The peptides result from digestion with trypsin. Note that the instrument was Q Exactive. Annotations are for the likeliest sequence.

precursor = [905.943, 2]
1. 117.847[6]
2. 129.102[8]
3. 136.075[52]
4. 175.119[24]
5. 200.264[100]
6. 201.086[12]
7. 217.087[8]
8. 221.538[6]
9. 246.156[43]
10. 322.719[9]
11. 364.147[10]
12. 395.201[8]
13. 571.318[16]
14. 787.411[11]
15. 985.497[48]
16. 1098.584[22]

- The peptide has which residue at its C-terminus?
  R = arginine.

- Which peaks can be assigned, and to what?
  - y1, 175.119
- y2, 246.156
- y5, 571.318
- y9, 985.497
- y10, 1098.584
- b2, 201.086
- b3, 364.147
- imm(Y), 136.075

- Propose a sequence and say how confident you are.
  EAYYWLAQNTPIDAR
Reliability: 99%

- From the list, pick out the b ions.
  b2 and b3.

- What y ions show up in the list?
  y1, y2, y5, y9 and y10.

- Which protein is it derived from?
  dolichyl-diphosphooligosaccharide--protein glycotransferase (STT3B, A0A7M6UPZ2), residues 560 to 574.

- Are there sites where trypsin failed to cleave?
  Zero.